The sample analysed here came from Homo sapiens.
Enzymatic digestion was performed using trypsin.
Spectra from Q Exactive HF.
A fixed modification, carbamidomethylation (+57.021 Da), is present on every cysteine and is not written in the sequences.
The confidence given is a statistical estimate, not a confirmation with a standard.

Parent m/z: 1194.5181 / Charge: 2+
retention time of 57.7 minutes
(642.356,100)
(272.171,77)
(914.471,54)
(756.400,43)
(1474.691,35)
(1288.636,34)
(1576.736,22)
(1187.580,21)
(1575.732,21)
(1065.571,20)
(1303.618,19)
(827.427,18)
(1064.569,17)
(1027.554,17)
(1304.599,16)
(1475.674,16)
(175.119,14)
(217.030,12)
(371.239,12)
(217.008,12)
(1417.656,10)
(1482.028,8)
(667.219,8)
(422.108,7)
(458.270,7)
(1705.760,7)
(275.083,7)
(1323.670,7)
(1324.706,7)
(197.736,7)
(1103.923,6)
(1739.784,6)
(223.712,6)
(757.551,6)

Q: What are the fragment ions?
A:
175.119	y1 +R
272.171	y2 +P
371.239	y3 +V
458.270	y4 +S
642.356	y6 +PS
756.400	y7 +N
827.427	y8 +A
914.471	y9 +S
1027.554	y10 +I
1187.580	y11 +C
1288.636	y12 +T
1417.656	y13 +E
1474.691	y14 +G
1575.732	y15 +T
667.219	b5-NH3
275.083	int CN
1576.736	y15 isotope

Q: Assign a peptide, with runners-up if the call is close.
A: {"VYCNM(+15.99)ETGETCISANPSSVPR": "99%"}

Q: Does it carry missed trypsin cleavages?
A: None were missed.

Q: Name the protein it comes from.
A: Collagen alpha-2(V) chain (COL5A2, P05997), residues 1326 to 1346.

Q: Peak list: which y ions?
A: y1, y2, y3, y4, y6, y7, y8, y9, y10, y11, y12, y13, y14 and y15.

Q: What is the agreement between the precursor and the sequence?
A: A theoretical m/z of 1194.5169 puts the error at +1.0 ppm.